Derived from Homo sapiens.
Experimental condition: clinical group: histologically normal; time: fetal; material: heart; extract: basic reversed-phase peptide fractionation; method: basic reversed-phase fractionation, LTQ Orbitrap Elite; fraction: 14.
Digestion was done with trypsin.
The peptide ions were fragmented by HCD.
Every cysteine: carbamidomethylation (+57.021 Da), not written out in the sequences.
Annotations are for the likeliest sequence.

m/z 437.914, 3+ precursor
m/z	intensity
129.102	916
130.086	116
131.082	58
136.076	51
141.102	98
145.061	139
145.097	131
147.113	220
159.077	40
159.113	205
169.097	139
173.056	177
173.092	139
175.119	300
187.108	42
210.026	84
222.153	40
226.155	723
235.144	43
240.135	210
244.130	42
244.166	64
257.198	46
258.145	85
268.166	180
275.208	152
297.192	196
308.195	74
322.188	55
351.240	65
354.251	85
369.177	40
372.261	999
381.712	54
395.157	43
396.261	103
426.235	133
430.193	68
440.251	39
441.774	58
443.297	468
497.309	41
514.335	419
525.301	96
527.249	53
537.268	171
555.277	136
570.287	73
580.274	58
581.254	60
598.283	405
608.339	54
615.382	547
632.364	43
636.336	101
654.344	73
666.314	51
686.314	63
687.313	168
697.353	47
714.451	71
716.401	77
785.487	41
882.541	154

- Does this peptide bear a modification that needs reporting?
  Yes. Modification entry: carbamylation on the N-terminus.

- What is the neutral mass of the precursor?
  Evaluating 3 × (m/z − 1.00728) gives 1310.720 Da.

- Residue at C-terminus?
  K = lysine.

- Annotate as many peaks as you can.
  147.113 [y1], 275.208 [y2], 372.261 [y3], 443.297 [y4], 222.153 [y4²⁺], 514.335 [y5], 615.382 [y6], 308.195 [y6²⁺], 714.451 [y7], 785.487 [y8], 882.541 [y9], 441.774 [y9²⁺], 173.056 [b1], 430.193 [b3], 527.249 [b4], 598.283 [b5], 697.353 [b6], 129.102 [y1-H2O], 130.086 [y1-NH3], 257.198 [y2-H2O], 354.251 [y3-H2O], 497.309 [y5-NH3], 580.274 [b5-H2O], 581.254 [b5-NH3], 145.061 [a1], 570.287 [a5], 141.102 [internal PA-CO], 145.097 [internal TA-CO], 169.097 [internal PA], 173.092 [internal TA], 226.155 [internal KP], 240.135 [internal AAP], 244.130 [internal TAA], 258.145 [internal EK], 268.166 [internal PAV], 297.192 [internal KPA], 396.261 [internal KPAV], 426.235 [internal EKPA], 440.251 [internal PAVTA]

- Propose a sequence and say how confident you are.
  [+43.0058]-EEKPAVTAAPKK (high)